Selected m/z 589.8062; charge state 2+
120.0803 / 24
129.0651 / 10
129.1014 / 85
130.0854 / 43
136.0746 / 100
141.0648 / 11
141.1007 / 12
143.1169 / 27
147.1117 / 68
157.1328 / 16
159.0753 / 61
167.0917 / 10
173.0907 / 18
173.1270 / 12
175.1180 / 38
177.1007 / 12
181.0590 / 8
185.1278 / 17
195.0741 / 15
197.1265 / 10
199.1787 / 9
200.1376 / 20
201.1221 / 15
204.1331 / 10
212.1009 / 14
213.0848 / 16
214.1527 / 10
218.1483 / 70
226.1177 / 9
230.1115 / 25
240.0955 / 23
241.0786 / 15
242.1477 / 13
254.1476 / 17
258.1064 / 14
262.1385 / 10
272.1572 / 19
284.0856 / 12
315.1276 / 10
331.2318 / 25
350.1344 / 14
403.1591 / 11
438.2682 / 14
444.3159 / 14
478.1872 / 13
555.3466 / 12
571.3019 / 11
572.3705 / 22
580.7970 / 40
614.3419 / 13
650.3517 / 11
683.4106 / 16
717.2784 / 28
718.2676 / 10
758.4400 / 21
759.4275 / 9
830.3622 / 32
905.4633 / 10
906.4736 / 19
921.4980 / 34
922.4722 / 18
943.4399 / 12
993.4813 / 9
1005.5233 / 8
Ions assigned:
147.1117,y1 +K
218.1483,y2 +A
331.2318,y3 +I
444.3159,y4 +L
572.3705,y5 +Q
758.4400,y6 +E[+57.0215]
921.4980,y7 +Y
258.1064,b2 +QE
129.1014,y1-H2O
130.0854,y1-NH3
200.1376,y2-H2O
201.1221,y2-NH3
555.3466,y5-NH3
240.0955,b2-H2O
241.0786,b2-NH3
403.1591,b3-H2O
717.2784,b5-H2O
718.2676,b5-NH3
830.3622,b6-H2O
943.4399,b7-H2O
230.1115,a2
580.7970,prec-H2O++
157.1328,int(IA-CO)
185.1278,int(IA)
214.1527,int(QL-CO)
242.1477,int(QL)
315.1276,int(E[+57.0215]Q)
350.1344,int(YE[+57.0215])
478.1872,int(YE[+57.0215]Q)
136.0746,Imm-Y
Top candidate: QEYE[+57.0215]QLIAK
Conf.: moderate
Alternative assignments: none

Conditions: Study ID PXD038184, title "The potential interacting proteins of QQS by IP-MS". Source species: Arabidopsis thaliana. The sample: material: anthers; time: flower stage 12-15; extract: immunoprecipitate. Enzyme: trypsin. Acquisition details: instrument LTQ, fragmentation HCD.